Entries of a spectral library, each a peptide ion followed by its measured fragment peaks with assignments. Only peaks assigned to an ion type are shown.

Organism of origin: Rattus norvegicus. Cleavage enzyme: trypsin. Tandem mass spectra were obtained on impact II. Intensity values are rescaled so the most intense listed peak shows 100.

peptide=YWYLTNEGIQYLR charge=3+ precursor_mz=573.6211
216.10 / 13 internal TN | 288.20 / 21 y2 | 322.15 / 20 a2 | 350.15 / 80 b2 | 451.26 / 25 y3 | 513.20 / 17 b3 | 547.29 / 13 y9^2+ | 562.30 / 26 y4-NH3 |
579.32 / 100 y4 | 692.41 / 29 y5 | 727.36 / 10 b5 | 749.43 / 65 y6 | 1093.57 / 27 y9
Confidence: 0.99

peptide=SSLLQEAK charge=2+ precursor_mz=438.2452
201.12 / 8 y2-NH3 | 218.15 / 13 y2 | 227.17 / 12 internal LL | 242.15 / 25 internal LQ | 258.11 / 6 internal QE | 270.14 / 31 b3-H2O | 288.15 / 9 b3 | 329.14 / 10 internal QEA |
329.18 / 41 y3-H2O | 347.19 / 28 y3 | 457.24 / 12 y4-H2O | 458.22 / 33 y4-NH3 | 475.25 / 74 y4 | 484.28 / 15 internal LLQE | 588.33 / 100 y5 | 701.41 / 31 y6 |
770.43 / 9 y7-H2O
Confidence: 0.99

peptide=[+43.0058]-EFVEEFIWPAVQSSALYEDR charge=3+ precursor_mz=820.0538
173.05 / 49 b1 | 320.12 / 79 b2 | 402.17 / 23 y3-NH3 | 406.16 / 36 internal EEF | 419.19 / 38 b3 | 548.24 / 39 b4 | 582.25 / 16 y4 | 677.27 / 40 b5 |
761.37 / 14 y13^2+ | 766.38 / 30 y6 | 824.36 / 23 b6 | 940.42 / 46 y8 | 1051.46 / 14 y9-NH3 | 1238.60 / 29 y11 | 1335.65 / 100 y12 | 1521.73 / 18 y13
Confidence: 0.90